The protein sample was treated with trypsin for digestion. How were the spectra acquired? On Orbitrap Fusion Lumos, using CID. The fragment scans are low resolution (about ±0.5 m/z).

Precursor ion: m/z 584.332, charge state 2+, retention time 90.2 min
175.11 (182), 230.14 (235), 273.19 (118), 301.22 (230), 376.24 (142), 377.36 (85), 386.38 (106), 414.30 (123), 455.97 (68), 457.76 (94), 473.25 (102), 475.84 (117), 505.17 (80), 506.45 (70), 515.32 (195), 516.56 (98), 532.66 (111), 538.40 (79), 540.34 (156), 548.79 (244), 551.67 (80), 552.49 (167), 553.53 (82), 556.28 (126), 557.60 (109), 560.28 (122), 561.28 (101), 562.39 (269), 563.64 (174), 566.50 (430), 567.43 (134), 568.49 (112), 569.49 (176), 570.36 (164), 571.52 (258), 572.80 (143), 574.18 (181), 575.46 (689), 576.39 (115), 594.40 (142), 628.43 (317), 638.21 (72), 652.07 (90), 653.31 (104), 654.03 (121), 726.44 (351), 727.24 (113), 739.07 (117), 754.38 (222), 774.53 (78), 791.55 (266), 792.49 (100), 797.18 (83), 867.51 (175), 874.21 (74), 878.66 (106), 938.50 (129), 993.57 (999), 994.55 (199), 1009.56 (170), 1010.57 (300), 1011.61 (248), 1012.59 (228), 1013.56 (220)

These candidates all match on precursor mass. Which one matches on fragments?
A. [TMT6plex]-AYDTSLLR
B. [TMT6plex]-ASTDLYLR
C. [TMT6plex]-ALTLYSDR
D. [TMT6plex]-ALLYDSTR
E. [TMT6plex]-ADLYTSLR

[TMT6plex]-ALTLYSDR, candidate C. The b and y ions that match come to 4 for A, 4 for B, 13 for C, 7 for D and 6 for E.

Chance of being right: 99%
Peak labels: 175.11 [y1], 273.19 [a1], 301.22 [b1], 386.38 [a2], 414.30 [b2], 515.32 [b3], 540.34 [y4], 575.46 [prec-H2O++], 628.43 [b4], 653.31 [y5], 754.38 [y6], 774.53 [b5-NH3], 791.55 [b5], 792.49 [b5 13C], 867.51 [y7], 878.66 [b6], 993.57 [b7], 994.55 [b7 13C]